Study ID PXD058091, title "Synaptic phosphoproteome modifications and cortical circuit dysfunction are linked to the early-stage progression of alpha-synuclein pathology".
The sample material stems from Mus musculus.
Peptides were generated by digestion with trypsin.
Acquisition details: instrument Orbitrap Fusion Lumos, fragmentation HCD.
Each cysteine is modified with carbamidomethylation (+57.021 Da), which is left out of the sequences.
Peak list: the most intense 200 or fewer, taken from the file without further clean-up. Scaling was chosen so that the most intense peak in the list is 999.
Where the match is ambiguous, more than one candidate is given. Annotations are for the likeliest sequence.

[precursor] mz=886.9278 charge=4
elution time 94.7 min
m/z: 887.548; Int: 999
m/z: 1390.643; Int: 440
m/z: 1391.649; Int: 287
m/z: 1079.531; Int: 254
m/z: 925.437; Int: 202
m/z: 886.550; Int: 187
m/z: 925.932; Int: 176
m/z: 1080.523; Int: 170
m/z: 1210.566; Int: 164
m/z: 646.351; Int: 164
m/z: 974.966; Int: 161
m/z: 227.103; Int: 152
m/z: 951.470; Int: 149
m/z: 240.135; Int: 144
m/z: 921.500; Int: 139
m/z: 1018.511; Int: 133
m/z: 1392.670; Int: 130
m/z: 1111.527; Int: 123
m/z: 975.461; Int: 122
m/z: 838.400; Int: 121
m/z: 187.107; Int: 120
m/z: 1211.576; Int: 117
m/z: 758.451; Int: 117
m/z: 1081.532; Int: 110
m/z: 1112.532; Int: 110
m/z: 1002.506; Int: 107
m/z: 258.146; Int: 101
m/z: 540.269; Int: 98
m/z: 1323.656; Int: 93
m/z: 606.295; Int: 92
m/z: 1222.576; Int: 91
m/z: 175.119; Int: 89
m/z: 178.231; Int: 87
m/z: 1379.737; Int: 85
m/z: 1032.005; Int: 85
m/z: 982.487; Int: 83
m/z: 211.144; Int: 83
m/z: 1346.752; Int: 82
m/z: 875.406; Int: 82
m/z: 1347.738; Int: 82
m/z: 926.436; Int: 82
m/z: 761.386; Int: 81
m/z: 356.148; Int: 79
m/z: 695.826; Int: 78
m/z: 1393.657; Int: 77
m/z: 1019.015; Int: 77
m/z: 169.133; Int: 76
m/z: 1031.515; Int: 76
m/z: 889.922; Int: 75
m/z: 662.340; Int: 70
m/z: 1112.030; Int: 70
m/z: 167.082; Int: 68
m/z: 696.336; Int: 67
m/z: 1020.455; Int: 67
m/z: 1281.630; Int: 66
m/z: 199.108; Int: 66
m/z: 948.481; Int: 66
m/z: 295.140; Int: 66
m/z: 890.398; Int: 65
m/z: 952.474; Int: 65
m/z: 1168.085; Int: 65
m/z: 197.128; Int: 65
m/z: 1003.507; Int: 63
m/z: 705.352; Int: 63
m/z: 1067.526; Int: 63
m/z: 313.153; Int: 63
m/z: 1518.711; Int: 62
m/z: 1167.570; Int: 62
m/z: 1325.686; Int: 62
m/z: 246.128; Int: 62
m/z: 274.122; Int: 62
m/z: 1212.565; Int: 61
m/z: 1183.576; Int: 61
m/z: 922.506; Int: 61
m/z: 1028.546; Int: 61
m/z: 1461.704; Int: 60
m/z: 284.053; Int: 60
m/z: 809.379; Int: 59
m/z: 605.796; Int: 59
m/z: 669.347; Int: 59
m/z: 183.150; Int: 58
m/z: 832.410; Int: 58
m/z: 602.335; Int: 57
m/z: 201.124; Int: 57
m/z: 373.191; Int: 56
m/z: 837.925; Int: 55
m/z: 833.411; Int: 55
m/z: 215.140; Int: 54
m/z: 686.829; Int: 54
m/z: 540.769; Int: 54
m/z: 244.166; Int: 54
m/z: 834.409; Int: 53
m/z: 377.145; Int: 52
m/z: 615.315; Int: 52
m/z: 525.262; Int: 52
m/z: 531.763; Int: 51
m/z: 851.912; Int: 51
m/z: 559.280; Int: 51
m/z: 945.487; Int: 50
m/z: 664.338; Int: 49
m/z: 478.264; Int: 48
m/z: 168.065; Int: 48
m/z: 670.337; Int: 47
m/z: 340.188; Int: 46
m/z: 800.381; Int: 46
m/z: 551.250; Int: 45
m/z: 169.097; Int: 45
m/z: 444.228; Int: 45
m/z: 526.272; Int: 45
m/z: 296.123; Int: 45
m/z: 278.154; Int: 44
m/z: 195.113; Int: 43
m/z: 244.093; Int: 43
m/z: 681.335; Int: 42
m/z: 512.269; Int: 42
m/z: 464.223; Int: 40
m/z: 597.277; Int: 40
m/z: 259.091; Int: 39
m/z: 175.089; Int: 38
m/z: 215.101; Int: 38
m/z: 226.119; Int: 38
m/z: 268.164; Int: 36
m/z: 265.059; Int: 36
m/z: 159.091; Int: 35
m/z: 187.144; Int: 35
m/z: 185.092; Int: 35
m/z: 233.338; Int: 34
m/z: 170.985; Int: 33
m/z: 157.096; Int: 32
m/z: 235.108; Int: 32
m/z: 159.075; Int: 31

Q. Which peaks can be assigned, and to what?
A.
ion	m/z
y5+	646.351
y6+	761.386
y9+	1020.455
y11+	1222.576
y13+	1390.643
y13++	695.826
y13+++	464.223
y14+	1518.711
y16++	889.922
y17++	925.437
y18++	974.966
y19++	1031.515
y20++	1111.527
b2+	215.101
b7+	838.400
b8+	951.470
b9+	1079.531
b9++	540.269
b10+	1210.566
b10++	605.796
b11+	1323.656
b11++	662.340
b25++	1392.670
y2-H2O+	258.146
y13-H2O++	686.829
b9-NH3++	531.763
b10-NH3++	597.277
a2+	187.107
TG internal	159.075
PA internal	169.097
LC-CO internal	246.128
LC internal	274.122
LQM internal	373.191
CLVA internal	444.228
b9++ isotope	540.769
y17++ isotope	925.932
y17++ 2nd isotope	926.436
b8+ isotope	952.474
y18++ isotope	975.461
y20++ isotope	1112.030
y20++ 2nd isotope	1112.532
b10+ isotope	1211.576
y13+ isotope	1391.649

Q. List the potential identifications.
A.
#1 DVMQNHLLQMLCLVAMEKPATTGSDDVRDEK	99%

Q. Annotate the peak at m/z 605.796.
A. It is b10++ at m/z 605.796: the first 10 residues (DVMQNHLLQM), charge 2+.